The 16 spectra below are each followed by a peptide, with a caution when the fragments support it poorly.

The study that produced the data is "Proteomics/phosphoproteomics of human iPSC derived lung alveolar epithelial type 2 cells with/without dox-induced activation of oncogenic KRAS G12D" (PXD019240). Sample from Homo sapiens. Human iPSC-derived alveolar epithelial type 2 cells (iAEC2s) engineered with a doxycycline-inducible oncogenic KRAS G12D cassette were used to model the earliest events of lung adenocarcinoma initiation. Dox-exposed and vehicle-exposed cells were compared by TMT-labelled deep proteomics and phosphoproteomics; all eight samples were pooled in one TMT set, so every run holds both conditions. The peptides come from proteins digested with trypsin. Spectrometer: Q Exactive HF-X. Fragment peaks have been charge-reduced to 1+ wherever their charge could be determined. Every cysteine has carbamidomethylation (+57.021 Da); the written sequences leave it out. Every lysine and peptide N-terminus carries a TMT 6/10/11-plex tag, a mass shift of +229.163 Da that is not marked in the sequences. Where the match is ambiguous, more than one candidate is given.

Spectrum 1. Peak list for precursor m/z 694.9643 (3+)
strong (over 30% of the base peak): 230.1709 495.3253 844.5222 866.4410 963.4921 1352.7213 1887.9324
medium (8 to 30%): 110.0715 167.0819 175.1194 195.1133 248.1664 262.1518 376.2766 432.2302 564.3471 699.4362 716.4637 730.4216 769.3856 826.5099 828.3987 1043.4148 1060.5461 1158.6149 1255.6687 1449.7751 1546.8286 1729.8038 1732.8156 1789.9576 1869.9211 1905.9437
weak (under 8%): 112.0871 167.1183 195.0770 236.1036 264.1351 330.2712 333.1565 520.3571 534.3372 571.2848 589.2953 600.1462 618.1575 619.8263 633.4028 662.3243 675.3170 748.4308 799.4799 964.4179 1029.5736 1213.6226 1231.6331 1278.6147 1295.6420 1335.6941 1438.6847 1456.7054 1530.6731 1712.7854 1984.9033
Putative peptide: SDQDS(ph)DS(ph)DQPSRK (fairly high)
PTMs: phosphorylation on S5 and phosphorylation on S7; Precursor mass error: +0.0 ppm; Protein: RNA polymerase-associated protein CTR9 homolog (CTR9, Q6PD62); Location: 1081-1093; Order not fixed by the main ion series: S1-D2, Q3-D4, S5-D8, P10-R12
Fragment ions: 112.0871: imm. R-17, 230.1709: intact tag, 376.2766: y1, 432.2302: b2, 675.3170: b4, 699.4362: y4-17, 716.4637: y4, 826.5099: y5-18, 844.5222: y5

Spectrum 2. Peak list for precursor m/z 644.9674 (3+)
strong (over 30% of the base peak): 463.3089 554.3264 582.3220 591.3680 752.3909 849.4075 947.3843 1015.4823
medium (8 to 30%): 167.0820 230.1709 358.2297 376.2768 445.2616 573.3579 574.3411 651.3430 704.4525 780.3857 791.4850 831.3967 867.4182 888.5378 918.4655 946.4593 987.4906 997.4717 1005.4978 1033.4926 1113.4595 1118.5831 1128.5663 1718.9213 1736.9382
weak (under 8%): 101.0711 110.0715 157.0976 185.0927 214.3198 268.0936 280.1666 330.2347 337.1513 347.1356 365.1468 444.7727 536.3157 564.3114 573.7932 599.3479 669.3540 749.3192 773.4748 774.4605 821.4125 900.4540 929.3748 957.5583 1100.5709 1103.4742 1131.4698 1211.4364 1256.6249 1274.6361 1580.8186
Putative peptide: QSHS(ph)ES(ph)PSLQSK (high)
PTMs: phosphorylation on S4 and phosphorylation on S6; Precursor mass error: +0.4 ppm; Protein: Serine/arginine repetitive matrix protein 2 (SRRM2, Q9UQ35); Location: 1078-1089; Order not fixed by the main ion series: E5-S6
Fragment ions: 101.0711: imm. Q, 110.0715: imm. H, 157.0976: int(PS-28), 167.0820: int(PS-18), 185.0927: int(PS), 230.1709: intact tag, 330.2347: a1, 358.2297: b1, 376.2768: y1, 444.7727: y6^2+, 445.2616: b2, 463.3089: y2, 554.3264: a3, 564.3114: b3-18, 573.3579: y3-18, 574.3411: y3-17, 582.3220: b3, 591.3680: y3, 651.3430: b4-98, 704.4525: y4, 749.3192: b4, 773.4748: y5-18, 774.4605: y5-17, 780.3857: b5-98, 791.4850: y5, 888.5378: y6, 947.3843: b6-98, 957.5583: y7-98, 1131.4698: b8-98, 1211.4364: b8-18

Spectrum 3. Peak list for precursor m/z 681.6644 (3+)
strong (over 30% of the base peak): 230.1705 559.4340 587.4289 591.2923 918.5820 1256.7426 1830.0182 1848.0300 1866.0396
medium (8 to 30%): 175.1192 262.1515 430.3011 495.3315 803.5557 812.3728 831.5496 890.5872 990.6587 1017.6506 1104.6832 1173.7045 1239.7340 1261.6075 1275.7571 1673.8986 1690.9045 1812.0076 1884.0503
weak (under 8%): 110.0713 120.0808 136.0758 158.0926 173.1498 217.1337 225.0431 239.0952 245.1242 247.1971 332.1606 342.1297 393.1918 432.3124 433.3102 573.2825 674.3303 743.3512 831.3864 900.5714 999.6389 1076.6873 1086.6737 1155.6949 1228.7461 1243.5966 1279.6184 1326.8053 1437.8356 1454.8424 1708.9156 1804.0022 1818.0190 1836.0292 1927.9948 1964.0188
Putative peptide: KPFSVSS(ph)T(ph)PTMSR (fairly high); or KPFSVS(ph)ST(ph)PTMSR (very low)
PTMs: phosphorylation on S7 and phosphorylation on T8; Precursor mass error: -0.1 ppm; Protein: TATA element modulatory factor (TMF1, P82094); Location: 922-934; Order not fixed by the main ion series: P2-F3, S7-T8, P9-T10
Fragment ions under the best match: 120.0808: imm. F, 158.0926: y1-17, 175.1192: y1, 230.1705: intact tag, 245.1242: y2-17, 262.1515: y2, 332.1606: int(PFS), 393.1918: y3, 559.4340: a1, 573.2825: y5-18, 587.4289: b1, 591.2923: y5, 674.3303: y6-98, 803.5557: a3, 831.5496: b3, 890.5872: a4, 900.5714: b4-18, 918.5820: b4, 999.6389: b5-18, 1017.6506: b5, 1076.6873: a6, 1086.6737: b6-18, 1104.6832: b6, 1173.7045: b7-98

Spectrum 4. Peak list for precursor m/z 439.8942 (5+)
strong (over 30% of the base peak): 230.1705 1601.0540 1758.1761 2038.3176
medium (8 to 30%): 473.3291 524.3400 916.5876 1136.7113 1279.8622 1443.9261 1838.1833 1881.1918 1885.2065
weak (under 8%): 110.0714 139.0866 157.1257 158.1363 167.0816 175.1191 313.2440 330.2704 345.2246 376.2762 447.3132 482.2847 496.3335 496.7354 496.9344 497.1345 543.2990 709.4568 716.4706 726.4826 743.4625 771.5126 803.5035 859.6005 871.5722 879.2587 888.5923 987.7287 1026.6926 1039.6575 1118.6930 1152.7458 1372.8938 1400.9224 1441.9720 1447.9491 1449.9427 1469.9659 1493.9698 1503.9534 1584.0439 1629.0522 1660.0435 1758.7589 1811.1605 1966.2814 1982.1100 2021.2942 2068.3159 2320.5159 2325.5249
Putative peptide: KESLPVKPRPK (fairly high)
PTMs: only the fixed ones; Precursor mass error: +0.4 ppm; Protein: SH2 domain-containing protein 4A (SH2D4A, Q9H788); Location: 49-59; Order not fixed by the main ion series: K1-E2, P5-K7, P8-R9
Fragment ions: 230.1705: intact tag, 376.2762: y1, 473.3291: y2, 709.4568: y4-17, 716.4706: b2, 726.4826: y4, 803.5035: b3, 888.5923: a4, 916.5876: b4, 1279.8622: y7, 1441.9720: a7, 1469.9659: b7

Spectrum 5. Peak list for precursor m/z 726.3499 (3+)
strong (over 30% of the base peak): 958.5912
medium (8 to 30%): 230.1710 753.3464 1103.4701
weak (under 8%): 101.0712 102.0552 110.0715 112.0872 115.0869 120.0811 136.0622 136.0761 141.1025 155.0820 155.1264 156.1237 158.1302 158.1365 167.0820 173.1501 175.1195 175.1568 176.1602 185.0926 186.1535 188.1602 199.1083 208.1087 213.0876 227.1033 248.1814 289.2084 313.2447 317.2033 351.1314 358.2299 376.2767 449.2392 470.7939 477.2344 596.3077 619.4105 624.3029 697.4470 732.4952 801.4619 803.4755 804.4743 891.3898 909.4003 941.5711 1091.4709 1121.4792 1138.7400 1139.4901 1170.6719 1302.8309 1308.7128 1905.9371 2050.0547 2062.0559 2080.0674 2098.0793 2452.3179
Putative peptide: SCFESS(ph)PDPELKSR (medium); or SCFES(ph)SPDPELKSR (very low)
Protein: Serine/arginine repetitive matrix protein 2 (SRRM2, Q9UQ35); Location: 871-884
Fragment ions under the best match: 102.0552: imm. E, 112.0872: imm. R-17, 120.0811: imm. F, 175.1195: y1, 185.0926: int(PD-28), 199.1083: int(PE-28), 213.0876: int(PD), 227.1033: int(PE), 230.1710: intact tag, 289.2084: a1, 317.2033: b1, 449.2392: a2, 470.7939: y6-18^2+, 477.2344: b2, 596.3077: a3, 619.4105: y3, 624.3029: b3, 697.4470: int(PELK), 732.4952: y4, 753.3464: b4, 909.4003: b6-98, 941.5711: y6-17, 958.5912: y6, 1121.4792: b8-98, 1170.6719: y8

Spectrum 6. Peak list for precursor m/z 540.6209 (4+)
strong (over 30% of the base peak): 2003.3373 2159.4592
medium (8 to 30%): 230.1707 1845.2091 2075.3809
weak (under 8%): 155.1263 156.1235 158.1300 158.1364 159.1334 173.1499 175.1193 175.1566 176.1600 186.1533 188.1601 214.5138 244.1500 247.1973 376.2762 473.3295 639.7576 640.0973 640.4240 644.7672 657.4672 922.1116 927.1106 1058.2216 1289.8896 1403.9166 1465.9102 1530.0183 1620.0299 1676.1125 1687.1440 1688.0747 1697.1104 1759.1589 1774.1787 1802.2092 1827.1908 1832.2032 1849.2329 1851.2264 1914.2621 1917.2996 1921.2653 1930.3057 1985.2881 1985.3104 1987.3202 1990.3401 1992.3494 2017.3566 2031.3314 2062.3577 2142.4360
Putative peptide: VKKAGGTKPK (low)
Fragment ions: 230.1707: intact tag, 376.2762: y1, 473.3295: y2, 1687.1440: b8, 2159.4592: precursor

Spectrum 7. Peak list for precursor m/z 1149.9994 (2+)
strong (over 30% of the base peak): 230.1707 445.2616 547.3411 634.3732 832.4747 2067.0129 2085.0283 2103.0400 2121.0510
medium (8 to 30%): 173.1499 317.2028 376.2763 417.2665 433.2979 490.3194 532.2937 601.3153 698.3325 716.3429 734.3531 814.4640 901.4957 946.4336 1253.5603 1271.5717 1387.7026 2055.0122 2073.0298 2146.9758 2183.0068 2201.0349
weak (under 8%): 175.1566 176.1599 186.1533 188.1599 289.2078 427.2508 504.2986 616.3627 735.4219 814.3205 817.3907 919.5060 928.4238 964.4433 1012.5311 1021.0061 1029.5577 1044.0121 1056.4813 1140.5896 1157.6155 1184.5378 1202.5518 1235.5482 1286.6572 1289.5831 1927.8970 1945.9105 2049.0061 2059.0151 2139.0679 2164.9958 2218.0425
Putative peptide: SQSS(ph)DTEQQS(ph)PTSGGGK (fairly high)
PTMs: phosphorylation on S4 and phosphorylation on S10; Precursor mass error: +1.0 ppm; Protein: Eukaryotic translation initiation factor 4B (EIF4B, P23588); Location: 495-511; Order not fixed by the main ion series: S4-D5, T6-S10
Fragment ions: 230.1707: intact tag, 289.2078: a1, 317.2028: b1, 376.2763: y1, 417.2665: a2, 427.2508: b2-18, 433.2979: y2, 445.2616: b2, 490.3194: y3, 504.2986: a3, 532.2937: b3, 547.3411: y4, 601.3153: b4-98, 616.3627: y5-18, 634.3732: y5, 716.3429: b5-98, 735.4219: y6, 814.3205: b5, 814.4640: y7-18, 817.3907: b6-98, 832.4747: y7, 901.4957: y8-98, 946.4336: b7-98, 1029.5577: y9-98, 1157.6155: y10-98, 1202.5518: b9-98, 1286.6572: y11-98, 1387.7026: y12-98

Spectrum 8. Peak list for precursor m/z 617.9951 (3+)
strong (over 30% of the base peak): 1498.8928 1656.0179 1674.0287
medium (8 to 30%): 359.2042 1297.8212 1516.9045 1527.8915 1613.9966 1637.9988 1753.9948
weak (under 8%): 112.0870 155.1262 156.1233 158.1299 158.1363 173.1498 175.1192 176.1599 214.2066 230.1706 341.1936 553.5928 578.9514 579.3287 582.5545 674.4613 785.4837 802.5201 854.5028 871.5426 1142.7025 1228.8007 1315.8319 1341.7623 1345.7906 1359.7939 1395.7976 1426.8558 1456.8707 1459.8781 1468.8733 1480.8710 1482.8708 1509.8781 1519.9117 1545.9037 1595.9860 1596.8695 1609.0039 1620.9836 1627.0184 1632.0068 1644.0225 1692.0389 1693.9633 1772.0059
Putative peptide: SKQS(ph)KS(ph)PSR (fairly high)
PTMs: phosphorylation on S4 and phosphorylation on S6; Precursor mass error: +0.5 ppm; Protein: Serine/threonine-protein kinase PRP4 homolog (PRP4K, Q13523); Location: 376-384; Order not fixed by the main ion series: S1-K2, S4-S6, P7-S8
Fragment ions: 112.0870: imm. R-17, 175.1192: y1, 230.1706: intact tag, 341.1936: y3-18, 359.2042: y3, 674.4613: b2, 785.4837: b3-17, 802.5201: b3, 871.5426: b4-98, 1228.8007: b5-98, 1395.7976: b6-98

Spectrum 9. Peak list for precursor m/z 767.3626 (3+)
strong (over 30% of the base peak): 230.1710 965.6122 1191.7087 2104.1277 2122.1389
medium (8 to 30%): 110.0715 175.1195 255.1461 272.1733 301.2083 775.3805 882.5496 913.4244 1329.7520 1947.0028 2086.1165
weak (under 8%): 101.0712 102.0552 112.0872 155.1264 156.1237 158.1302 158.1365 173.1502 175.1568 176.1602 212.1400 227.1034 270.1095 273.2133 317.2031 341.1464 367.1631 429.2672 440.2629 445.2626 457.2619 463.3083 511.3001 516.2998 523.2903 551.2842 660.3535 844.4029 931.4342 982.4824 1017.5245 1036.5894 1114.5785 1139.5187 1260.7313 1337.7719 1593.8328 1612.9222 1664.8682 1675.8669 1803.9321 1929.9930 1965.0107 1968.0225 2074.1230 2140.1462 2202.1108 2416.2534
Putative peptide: AQSGSDS(ph)S(ph)PEPKAPAPR (high)
PTMs: phosphorylation on S7 and phosphorylation on S8; Precursor mass error: +0.3 ppm; Protein: Serine/arginine repetitive matrix protein 2 (SRRM2, Q9UQ35); Location: 1614-1630; Order not fixed by the main ion series: G4-S5, P9-E10, P11-K12, P14-A15
Fragment ions: 101.0712: imm. Q, 102.0552: imm. E, 112.0872: imm. R-17, 175.1195: y1, 230.1710: intact tag, 255.1461: y2-17, 272.1733: y2, 273.2133: a1, 301.2083: b1, 429.2672: b2, 440.2629: y4, 511.3001: y5, 516.2998: b3, 660.3535: b5, 775.3805: b6, 844.4029: b7-98, 965.6122: y7, 1191.7087: y9, 1260.7313: y10-98

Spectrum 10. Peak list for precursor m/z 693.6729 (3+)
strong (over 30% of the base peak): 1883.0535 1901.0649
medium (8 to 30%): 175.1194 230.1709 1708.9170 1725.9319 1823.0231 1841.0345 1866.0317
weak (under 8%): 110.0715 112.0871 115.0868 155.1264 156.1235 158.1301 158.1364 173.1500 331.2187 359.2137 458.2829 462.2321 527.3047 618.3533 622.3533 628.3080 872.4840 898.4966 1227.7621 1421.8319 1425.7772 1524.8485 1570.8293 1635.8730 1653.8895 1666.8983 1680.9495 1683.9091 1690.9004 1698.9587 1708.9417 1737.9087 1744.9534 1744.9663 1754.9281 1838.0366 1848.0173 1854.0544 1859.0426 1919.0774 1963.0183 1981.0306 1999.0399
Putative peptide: EVS(ph)QSRKPS(ph)ASER (medium); or EVSQS(ph)RKPS(ph)ASER (very low)
Protein: Pericentriolar material 1 protein (PCM1, Q15154); Location: 376-388
Fragment ions under the best match: 112.0871: imm. R-17, 175.1194: y1, 230.1709: intact tag, 331.2187: a1, 359.2137: b1, 458.2829: b2, 462.2321: y4, 527.3047: b3-98, 628.3080: y6-98, 898.4966: b6-98

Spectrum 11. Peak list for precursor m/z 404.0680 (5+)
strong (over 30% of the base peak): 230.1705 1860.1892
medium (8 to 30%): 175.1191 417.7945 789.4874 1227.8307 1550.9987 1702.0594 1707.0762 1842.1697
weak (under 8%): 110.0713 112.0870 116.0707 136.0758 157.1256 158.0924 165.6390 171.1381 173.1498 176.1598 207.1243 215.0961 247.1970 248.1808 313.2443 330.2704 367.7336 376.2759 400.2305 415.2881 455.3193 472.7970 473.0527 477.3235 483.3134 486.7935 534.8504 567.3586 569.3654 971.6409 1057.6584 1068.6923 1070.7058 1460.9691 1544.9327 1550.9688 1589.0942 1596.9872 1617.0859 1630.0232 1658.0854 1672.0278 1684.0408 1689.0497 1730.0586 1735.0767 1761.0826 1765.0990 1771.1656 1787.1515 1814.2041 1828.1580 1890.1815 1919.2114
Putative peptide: SKDLKKPGAR (fairly high)
PTMs: only the fixed ones; Precursor mass error: +0.5 ppm; Protein: Methyl-CpG-binding domain protein 1 (MBD1, Q9UIS9); Location: 594-603; Order not fixed by the main ion series: S1-D3, L4-K6, P7-G8
Fragment ions: 112.0870: imm. R-17, 158.0924: y1-17, 175.1191: y1, 230.1705: intact tag, 400.2305: y4, 789.4874: b3, 1227.8307: y7, 1589.0942: a6, 1617.0859: b6, 1771.1656: b8

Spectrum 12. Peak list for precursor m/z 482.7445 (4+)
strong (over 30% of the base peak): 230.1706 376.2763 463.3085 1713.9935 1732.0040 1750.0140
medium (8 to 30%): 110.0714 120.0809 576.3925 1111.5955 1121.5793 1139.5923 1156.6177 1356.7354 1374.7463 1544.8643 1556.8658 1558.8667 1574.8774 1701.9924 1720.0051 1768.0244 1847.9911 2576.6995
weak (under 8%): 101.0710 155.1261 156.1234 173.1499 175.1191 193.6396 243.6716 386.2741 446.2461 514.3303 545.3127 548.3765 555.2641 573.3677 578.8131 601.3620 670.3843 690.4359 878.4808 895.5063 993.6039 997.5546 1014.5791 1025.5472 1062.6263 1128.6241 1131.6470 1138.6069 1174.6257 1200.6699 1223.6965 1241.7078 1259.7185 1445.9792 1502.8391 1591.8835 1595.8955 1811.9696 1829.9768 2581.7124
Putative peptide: RQSS(ph)S(ph)RFNLSK (fairly high)
PTMs: phosphorylation on S4 and phosphorylation on S5; Precursor mass error: +0.3 ppm; Protein: Serine/threonine-protein phosphatase 2A 56 kDa regulatory subunit delta isoform (PPP2R5D, Q14738); Location: 86-96; Order not fixed by the main ion series: R6-F7
Fragment ions: 101.0710: imm. Q, 120.0809: imm. F, 193.6396: b1^2+, 230.1706: intact tag, 376.2763: y1, 386.2741: b1, 463.3085: y2, 514.3303: b2, 573.3677: a3, 576.3925: y3, 601.3620: b3, 670.3843: b4-98, 690.4359: y4, 993.6039: y6, 1062.6263: y7-98

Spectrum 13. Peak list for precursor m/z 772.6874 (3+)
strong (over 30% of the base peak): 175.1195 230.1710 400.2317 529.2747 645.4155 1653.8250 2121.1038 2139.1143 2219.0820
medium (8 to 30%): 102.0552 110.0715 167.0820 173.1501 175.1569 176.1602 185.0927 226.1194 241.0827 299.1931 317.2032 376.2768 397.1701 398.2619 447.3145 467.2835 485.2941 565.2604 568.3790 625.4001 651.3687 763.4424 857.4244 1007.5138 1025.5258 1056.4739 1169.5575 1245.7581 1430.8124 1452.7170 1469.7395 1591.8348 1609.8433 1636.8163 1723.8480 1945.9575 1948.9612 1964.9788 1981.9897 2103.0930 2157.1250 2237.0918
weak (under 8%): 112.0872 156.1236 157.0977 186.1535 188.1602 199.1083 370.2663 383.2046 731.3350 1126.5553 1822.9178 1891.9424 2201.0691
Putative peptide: S(ph)VS(ph)PSPSVLSEGRDEPQR (low); or S(ph)VSPS(ph)PSVLSEGRDEPQR (very low)
Protein: Calcium-dependent secretion activator 2 (CADPS2, Q86UW7); Location: 56-73
Fragment ions under the best match: 102.0552: imm. E, 112.0872: imm. R-17, 175.1195: y1, 230.1710: intact tag, 383.2046: y3-17, 397.1701: b1, 398.2619: b2-98, 400.2317: y3, 529.2747: y4, 565.2604: b3-98, 857.4244: y7, 1056.4739: y9-17, 1169.5575: y10-17, 1452.7170: y13-17, 1469.7395: y13, 1653.8250: y15

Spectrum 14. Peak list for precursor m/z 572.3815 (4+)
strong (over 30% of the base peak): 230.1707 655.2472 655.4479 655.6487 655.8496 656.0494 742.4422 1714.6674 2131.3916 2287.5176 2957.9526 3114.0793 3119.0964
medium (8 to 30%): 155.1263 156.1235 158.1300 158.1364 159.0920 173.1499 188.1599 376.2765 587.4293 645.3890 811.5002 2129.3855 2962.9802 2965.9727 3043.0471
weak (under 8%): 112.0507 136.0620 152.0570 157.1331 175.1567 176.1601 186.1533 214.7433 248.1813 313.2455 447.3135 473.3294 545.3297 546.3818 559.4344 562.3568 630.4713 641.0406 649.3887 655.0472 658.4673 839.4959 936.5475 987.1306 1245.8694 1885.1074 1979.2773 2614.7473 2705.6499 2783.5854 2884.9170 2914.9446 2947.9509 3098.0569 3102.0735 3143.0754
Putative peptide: GGNKLALKTGIVAK (low)
Fragment ions: 230.1707: intact tag, 376.2765: y1, 447.3135: y2, 546.3818: y3

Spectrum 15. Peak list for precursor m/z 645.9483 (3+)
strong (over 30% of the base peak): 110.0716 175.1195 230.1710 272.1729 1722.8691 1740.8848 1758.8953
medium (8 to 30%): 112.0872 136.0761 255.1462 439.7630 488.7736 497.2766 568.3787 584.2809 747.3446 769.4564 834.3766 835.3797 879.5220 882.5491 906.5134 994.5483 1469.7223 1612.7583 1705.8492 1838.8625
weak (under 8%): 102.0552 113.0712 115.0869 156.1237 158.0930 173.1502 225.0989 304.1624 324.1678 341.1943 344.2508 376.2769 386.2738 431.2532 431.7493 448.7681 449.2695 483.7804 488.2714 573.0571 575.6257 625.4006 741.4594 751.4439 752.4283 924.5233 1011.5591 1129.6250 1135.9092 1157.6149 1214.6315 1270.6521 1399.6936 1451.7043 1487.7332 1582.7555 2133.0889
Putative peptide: RLS(ph)GGSHSYGGES(ph)PR (low); or RLSGGS(ph)HSYGGES(ph)PR (low)
Protein: Rap guanine nucleotide exchange factor 1 (RAPGEF1, Q13905); Location: 333-347
Fragment ions under the best match: 102.0552: imm. E, 110.0716: imm. H, 112.0872: imm. R-17, 136.0761: imm. Y, 158.0930: y1-17, 175.1195: y1, 230.1710: intact tag, 255.1462: y2-17, 272.1729: y2, 341.1943: y3-98, 386.2738: b1, 497.2766: b8-98^2+, 568.3787: b3-98, 584.2809: y6-98, 625.4006: b4-98, 747.3446: y7-98, 769.4564: b6-98, 834.3766: y8-98, 906.5134: b7-98, 1270.6521: b11-98, 1399.6936: b12-98

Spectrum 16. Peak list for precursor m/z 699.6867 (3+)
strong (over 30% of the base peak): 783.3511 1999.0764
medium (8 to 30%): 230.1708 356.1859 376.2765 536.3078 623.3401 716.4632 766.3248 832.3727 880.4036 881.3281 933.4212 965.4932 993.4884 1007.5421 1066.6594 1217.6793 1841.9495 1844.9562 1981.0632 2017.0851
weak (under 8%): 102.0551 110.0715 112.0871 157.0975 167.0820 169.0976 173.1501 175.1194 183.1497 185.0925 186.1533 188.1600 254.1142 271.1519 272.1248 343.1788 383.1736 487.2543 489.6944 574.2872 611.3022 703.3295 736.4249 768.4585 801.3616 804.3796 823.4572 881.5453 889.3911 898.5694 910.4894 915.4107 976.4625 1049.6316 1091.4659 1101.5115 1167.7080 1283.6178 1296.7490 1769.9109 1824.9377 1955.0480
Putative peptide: PCSEETPAIS(ph)PSKR (high)
PTMs: phosphorylation on S10; Precursor mass error: +0.2 ppm; Protein: Isoform 2 of Deoxyuridine 5'-triphosphate nucleotidohydrolase, mitochondrial (DUT, P33316-2); Location: 2-15; Order not fixed by the main ion series: P1-C2, P7-A8, I9-S10, P11-K13
Fragment ions: 102.0551: imm. E, 112.0871: imm. R-17, 175.1194: y1, 230.1708: intact tag, 487.2543: b2, 574.2872: b3, 703.3295: b4, 716.4632: y4, 804.3796: a5, 832.3727: b5, 898.5694: y6-98, 915.4107: b6-18, 933.4212: b6, 1066.6594: y8-98, 1101.5115: b8, 1167.7080: y9-98, 1283.6178: b10-98, 1296.7490: y10-98